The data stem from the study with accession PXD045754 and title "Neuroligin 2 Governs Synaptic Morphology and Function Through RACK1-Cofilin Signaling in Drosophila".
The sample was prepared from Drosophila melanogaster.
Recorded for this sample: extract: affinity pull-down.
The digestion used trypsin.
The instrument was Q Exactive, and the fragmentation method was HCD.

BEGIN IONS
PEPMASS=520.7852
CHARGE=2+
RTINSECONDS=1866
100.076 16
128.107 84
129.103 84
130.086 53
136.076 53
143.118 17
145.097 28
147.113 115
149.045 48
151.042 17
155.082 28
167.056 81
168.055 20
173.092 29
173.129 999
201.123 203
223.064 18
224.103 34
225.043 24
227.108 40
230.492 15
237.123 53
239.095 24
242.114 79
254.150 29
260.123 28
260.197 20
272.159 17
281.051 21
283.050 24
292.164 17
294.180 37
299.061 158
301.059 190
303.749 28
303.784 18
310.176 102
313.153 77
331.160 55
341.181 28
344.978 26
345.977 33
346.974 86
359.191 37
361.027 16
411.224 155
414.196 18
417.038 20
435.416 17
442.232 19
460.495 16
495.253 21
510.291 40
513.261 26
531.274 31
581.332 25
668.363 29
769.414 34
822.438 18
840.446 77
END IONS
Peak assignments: [(147.113, "y1"), (310.176, "y2"), (411.224, "y3"), (510.291, "y4"), (581.332, "y5"), (668.363, "y6"), (769.414, "y7"), (840.446, "y8"), (201.123, "b2"), (272.159, "b3"), (531.274, "b6"), (129.103, "y1-H2O"), (130.086, "y1-NH3"), (292.164, "y2-H2O"), (822.438, "y8-H2O"), (254.150, "b3-H2O"), (442.232, "b5-H2O"), (513.261, "b6-H2O"), (173.129, "a2"), (145.097, "internal-AT-CO"), (155.082, "internal-AT-H2O"), (173.092, "internal-AT"), (242.114, "internal-ATS-H2O"), (260.123, "internal-ATS"), (331.160, "internal-ATSA"), (359.191, "internal-TSAV"), (136.076, "immonium Y")]
Likeliest peptide: SIATSAVTYK - secure, 99%
Molecular formula: C46H77N11O16
Calculated monoisotopic mass: 1039.5550 Da
Error: +0.8 ppm
Backbone bonds with an ion: 8 of 9
Precursor neutral mass: 1039.556 Da
Order not fixed by the main ion series: S1-I2